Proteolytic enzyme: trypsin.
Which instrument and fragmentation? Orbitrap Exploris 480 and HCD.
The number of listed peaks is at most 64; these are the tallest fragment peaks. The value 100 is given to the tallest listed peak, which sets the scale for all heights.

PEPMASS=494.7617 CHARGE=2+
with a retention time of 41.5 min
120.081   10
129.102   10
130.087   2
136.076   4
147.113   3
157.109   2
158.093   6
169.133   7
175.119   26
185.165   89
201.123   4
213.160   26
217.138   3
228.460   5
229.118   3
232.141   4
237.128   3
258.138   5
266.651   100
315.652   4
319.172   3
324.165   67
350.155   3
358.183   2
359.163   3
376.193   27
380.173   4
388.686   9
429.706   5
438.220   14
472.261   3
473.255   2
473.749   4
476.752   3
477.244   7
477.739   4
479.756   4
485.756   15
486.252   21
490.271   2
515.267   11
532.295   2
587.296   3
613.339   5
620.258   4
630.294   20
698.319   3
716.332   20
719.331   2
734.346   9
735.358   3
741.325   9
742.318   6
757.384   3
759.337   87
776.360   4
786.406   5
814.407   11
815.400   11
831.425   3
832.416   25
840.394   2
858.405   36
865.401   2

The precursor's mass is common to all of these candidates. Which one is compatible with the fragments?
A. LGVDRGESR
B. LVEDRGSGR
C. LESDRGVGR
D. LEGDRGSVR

B

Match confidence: 99%
Ions assigned: [(175.119, "y1"), (232.141, "y2"), (319.172, "y3"), (376.193, "y4"), (532.295, "y5"), (266.651, "y5++"), (324.165, "y6++"), (776.360, "y7"), (388.686, "y7++"), (438.220, "y8++"), (213.160, "b2"), (757.384, "b7"), (814.407, "b8"), (157.109, "y1-H2O"), (158.093, "y1-NH3"), (358.183, "y4-H2O"), (515.267, "y5-NH3"), (258.138, "y5-NH3++"), (630.294, "y6-NH3"), (315.652, "y6-NH3++"), (759.337, "y7-NH3"), (380.173, "y7-NH3++"), (858.405, "y8-NH3"), (429.706, "y8-NH3++"), (185.165, "a2"), (786.406, "a8"), (485.756, "parent-H2O++"), (486.252, "parent-NH3++"), (201.123, "internal-VE-CO"), (229.118, "internal-VE")]